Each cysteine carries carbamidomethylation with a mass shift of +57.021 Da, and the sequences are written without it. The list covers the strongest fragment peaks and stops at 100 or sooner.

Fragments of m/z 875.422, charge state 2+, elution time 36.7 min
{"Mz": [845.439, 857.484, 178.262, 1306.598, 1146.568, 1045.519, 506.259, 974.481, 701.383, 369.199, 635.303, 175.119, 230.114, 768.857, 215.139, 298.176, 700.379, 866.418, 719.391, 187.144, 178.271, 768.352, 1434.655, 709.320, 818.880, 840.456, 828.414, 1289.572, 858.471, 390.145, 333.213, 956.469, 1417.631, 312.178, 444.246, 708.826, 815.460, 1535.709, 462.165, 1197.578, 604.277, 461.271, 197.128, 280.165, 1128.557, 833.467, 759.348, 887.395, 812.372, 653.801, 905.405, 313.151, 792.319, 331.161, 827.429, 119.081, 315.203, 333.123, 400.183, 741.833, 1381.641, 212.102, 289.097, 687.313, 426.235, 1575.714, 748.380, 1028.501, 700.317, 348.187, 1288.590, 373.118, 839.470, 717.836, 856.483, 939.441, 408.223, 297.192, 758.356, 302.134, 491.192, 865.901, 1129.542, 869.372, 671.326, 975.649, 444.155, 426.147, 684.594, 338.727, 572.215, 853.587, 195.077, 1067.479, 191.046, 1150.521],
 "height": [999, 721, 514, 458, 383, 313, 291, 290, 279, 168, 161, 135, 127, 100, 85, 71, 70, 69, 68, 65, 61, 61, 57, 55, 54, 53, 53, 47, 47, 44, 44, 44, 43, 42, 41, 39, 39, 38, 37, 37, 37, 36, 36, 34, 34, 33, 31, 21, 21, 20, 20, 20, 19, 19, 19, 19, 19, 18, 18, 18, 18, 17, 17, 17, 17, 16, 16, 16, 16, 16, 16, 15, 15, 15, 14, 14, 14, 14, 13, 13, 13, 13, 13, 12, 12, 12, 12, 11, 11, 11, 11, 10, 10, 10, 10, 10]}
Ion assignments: 175.119 -> y1, 312.178 -> y2, 369.199 -> y3, 506.259 -> y4, 635.303 -> y5, 748.380 -> y6, 845.439 -> y7, 974.481 -> y8, 1045.519 -> y9, 1146.568 -> y10, 1306.598 -> y11, 653.801 -> y11^2+, 1434.655 -> y12, 717.836 -> y12^2+, 1535.709 -> y13, 768.352 -> y13^2+, 818.880 -> y14^2+, 215.139 -> b2, 444.246 -> b4, 604.277 -> b5, 905.405 -> b8, 1381.641 -> b12, 1575.714 -> b14, 827.429 -> y7-18, 828.414 -> y7-17, 956.469 -> y8-18, 1028.501 -> y9-17, 1128.557 -> y10-18, 1129.542 -> y10-17, 1288.590 -> y11-18, 1289.572 -> y11-17, 1417.631 -> y12-17, 708.826 -> y12-18^2+, 709.320 -> y12-17^2+, 197.128 -> b2-18, 298.176 -> b3-18, 426.235 -> b4-18, 687.313 -> b6-18, 758.356 -> b7-18, 887.395 -> b8-18, 187.144 -> a2, 866.418 -> precursor-18^2+, 212.102 -> internal-TQ-18, 230.114 -> internal-TQ, 289.097 -> internal-QC, 302.134 -> internal-TAE, 313.151 -> internal-TTQ-18, 331.161 -> internal-TTQ, 333.123 -> internal-CTA, 390.145 -> internal-TQC, 462.165 -> internal-CTAE, 491.192 -> internal-TTQC, 671.326 -> internal-PIEHGH, 768.857 -> y13^2+ iso1
First choice: LTTQCTAEPIEHGHR (prob. 99%)
Intensity explained: 66%

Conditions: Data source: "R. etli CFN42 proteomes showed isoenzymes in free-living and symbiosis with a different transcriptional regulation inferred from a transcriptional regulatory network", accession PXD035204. Origin (species): Rhizobium etli CFN 42. The digesting enzyme was trypsin. Spectra were recorded on LTQ using HCD fragmentation.